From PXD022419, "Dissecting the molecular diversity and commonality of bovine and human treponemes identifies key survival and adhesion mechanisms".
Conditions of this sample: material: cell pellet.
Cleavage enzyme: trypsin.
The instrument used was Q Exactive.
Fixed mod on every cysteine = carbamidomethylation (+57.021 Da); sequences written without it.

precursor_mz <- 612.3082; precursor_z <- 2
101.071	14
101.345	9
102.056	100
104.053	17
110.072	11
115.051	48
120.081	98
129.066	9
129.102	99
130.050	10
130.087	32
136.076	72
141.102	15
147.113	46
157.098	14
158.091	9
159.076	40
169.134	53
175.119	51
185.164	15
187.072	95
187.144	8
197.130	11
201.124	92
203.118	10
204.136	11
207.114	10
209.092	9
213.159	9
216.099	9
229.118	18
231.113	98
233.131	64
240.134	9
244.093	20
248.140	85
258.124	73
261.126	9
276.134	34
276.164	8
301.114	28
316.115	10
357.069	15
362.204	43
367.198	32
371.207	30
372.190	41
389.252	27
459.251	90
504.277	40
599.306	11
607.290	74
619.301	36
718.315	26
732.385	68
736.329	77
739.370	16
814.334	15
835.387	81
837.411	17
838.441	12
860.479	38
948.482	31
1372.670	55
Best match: QFIVEGGMNTK
Posterior probability: 99%
Mods: none
Chemical formula: C53H86N14O17S
Intensity explained: 40%
Bond coverage: 5 of 10
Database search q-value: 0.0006
From protein: Arginine deiminase (arcA, A0AAE6IX00)
Measured neutral mass: 1222.602 Da
Stretches of unproven order: Q1-F2, I3-V4, G6-M8, N9-T10
Fragment annotation:
102.06	imm(E)
129.10	y1-H2O
120.08	imm(F)
248.14	a2
736.33	y7
607.29	y6
258.12	b2-H2O
147.11	y1
362.20	y3
372.19	b3-NH3
276.13	b2
130.09	y1-NH3
948.48	y9
371.21	b3-H2O
718.32	y7-H2O
244.09	int EGG
104.05	imm(M)
101.07	a1